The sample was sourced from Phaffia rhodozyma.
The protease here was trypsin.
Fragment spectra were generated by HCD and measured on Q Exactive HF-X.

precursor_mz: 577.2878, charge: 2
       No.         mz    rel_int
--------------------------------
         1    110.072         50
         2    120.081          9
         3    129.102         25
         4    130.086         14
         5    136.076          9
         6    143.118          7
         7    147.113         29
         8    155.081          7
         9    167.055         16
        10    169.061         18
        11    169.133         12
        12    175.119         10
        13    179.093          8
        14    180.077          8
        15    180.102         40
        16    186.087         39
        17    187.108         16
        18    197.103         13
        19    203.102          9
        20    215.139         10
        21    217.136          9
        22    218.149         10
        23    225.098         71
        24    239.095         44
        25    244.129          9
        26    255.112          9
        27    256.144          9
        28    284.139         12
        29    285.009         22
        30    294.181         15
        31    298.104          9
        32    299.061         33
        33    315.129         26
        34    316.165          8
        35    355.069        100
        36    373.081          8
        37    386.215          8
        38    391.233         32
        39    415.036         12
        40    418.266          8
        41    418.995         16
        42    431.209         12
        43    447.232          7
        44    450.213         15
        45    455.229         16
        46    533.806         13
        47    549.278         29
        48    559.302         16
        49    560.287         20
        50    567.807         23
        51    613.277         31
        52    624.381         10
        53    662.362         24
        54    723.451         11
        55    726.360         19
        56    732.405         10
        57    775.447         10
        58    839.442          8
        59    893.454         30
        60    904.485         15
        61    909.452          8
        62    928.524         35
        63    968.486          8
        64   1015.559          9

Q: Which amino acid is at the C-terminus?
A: That is arginine (R).

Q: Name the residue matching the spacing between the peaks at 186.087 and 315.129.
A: Observed difference: 129.042. Matching residue: glutamate (E). Residue mass: 129.043.

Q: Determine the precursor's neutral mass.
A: 1152.561 Da, where the mass equals 2 times (m/z − 1.00728).

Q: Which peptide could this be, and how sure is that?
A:
1) GQELLYAGM[Oxidation]R (0.99)

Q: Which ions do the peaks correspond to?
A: 186.09: b2; 613.28: y5; 549.28: y5-CH4SO; 315.13: b3; 662.36: y6-CH4SO; 726.36: y6; 169.06: b2-NH3; 904.49: y8-CH4SO; 450.21: y4; 775.45: y7-CH4SO; 175.12: y1; 136.08: imm(Y); 298.10: b3-NH3; 968.49: y8; 839.44: y7; 386.22: y4-CH4SO
Probable second peptide in the scan: HSPVWQSIAK [z=2] - 147.11: y1; 218.15: y2; 225.10: b2; 418.27: y4; 732.41: y6; 928.52: y8; 1015.56: y9